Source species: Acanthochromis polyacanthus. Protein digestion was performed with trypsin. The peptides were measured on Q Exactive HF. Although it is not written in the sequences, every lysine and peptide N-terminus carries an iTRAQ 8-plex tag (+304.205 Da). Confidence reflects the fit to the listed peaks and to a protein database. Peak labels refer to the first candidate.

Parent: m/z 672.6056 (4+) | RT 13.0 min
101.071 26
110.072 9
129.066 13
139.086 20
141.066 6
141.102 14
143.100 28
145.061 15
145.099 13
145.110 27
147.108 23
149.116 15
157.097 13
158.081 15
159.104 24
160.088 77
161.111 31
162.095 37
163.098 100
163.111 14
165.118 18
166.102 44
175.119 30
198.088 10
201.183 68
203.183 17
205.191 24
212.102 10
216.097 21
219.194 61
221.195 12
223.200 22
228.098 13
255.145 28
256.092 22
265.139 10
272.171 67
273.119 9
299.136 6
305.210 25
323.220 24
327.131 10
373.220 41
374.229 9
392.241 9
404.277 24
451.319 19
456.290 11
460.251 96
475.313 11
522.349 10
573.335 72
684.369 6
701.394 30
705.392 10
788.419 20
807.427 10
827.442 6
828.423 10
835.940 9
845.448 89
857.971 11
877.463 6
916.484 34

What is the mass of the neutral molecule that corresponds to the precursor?
The expression (m/z − 1.00728) × 4 evaluates to 2686.393 Da.

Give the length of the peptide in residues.
22 amino acid residues.

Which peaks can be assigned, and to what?
y1 (175.119); y2 (272.171); y3 (373.220); y4 (460.251); y5 (573.335); y6 (701.394); y7 (788.419); y8 (845.448); y9 (916.484); b1 (392.241); b3++ (456.290); b11++ (807.427); b12++ (835.940); y2-NH3 (255.145); y6-NH3 (684.369); y8-H2O (827.442); y8-NH3 (828.423); b9-H2O++ (705.392); b13-H2O++ (877.463); internal-GSA-H2O (198.088); internal-GSA (216.097); internal-GSQ (273.119); Q immonium (101.071); cleaved tag (305.210)

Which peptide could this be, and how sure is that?
SKSPSSTGSAN(+0.98)GTAGSQLSTPR (probable)

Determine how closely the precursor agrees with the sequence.
Calculated m/z 672.6069 implies an error of -1.9 ppm.

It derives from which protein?
Serine/threonine-protein kinase DCLK2 (A0A3Q1GPN1), residues 300 to 321 (other genes whose proteins hold it: 1).